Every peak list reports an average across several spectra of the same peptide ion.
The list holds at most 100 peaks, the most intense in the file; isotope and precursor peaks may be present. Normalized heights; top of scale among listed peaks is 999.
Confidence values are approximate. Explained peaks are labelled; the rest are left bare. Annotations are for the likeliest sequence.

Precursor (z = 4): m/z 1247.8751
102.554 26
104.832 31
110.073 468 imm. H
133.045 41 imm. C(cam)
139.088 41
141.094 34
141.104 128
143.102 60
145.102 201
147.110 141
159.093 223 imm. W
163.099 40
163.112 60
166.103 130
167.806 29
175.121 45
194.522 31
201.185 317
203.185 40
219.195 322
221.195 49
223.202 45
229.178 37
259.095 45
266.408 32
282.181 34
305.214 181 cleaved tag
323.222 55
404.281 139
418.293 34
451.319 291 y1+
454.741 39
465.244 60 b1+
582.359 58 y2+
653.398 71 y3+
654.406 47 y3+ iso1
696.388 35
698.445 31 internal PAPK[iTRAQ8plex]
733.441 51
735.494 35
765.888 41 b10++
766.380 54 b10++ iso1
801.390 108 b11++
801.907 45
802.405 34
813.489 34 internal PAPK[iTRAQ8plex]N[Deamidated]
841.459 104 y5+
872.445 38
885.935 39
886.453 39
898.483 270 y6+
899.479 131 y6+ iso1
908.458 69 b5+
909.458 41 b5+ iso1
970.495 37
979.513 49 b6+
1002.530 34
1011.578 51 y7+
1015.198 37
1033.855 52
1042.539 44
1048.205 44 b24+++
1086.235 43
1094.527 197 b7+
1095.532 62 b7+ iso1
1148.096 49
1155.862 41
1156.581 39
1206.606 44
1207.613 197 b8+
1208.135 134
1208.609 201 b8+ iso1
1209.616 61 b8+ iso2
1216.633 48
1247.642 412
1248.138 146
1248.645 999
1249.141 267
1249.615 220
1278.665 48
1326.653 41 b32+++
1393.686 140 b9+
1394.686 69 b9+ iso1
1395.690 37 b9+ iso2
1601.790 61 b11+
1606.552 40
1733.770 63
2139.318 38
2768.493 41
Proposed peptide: [iTRAQ8plex]-C[Carbamidomethyl]VNMVADLWHAPAPK[iTRAQ8plex]N[Deamidated]GQAVGTNTIGSSEAC[Carbamidomethyl]MLGGMAMK[iTRAQ8plex] - likely, 70% / [iTRAQ8plex]-C[Carbamidomethyl]VNMVADLWHAPAPK[iTRAQ8plex]NGQAVGTN[Deamidated]TIGSSEAC[Carbamidomethyl]MLGGMAMK[iTRAQ8plex] - unlikely, 20%
These differ only in where the modification sits.

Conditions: The specimen is from Escherichia coli. Dissociation method: HCD.